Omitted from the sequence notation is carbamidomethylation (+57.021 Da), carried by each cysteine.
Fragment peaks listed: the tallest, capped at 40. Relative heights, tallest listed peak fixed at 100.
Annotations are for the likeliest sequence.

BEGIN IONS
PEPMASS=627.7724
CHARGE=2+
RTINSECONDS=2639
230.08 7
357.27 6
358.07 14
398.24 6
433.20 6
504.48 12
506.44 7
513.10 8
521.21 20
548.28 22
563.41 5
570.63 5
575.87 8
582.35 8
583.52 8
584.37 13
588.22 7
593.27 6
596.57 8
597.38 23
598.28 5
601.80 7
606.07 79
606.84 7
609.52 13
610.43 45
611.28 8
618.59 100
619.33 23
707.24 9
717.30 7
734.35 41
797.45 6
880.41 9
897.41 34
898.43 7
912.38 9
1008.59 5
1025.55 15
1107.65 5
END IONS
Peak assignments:
b2: 230.08
b3: 358.07
y3: 433.20
y7-H2O^2: 504.48
b4: 521.21
y4: 548.28
parent-H2O^2: 618.59
b5: 707.24
y5-NH3: 717.30
y5: 734.35
y6-NH3: 880.41
y6: 897.41
y6+i: 898.43
y7-NH3: 1008.59
y7: 1025.55
Interpretation: NDQYWDK[Carbamyl]DK
Reliability: 0.85
Alternatives: another sequence or form (0.15)
Modifications: carbamylation on K7
Chemical formula: C54H75N15O20
Monoisotopic mass: 1253.5313 Da
Share of listed intensity explained: 49%
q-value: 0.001
Source protein: Oligopeptide-binding protein OppA (oppA, P24141)
Organism: Bacillus subtilis
Neutral mass: 1253.530 Da

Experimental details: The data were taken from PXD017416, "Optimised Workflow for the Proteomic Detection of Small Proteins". The sample was prepared from Bacillus subtilis subsp. subtilis str. 168. Conditions of this sample: strain: 168 trp+; material: cells; extract: Lys-C digest; method: LTQ Orbitrap Elite, CID. Method used for fragmentation: CID. The fragment scans are low resolution (about ±0.5 m/z).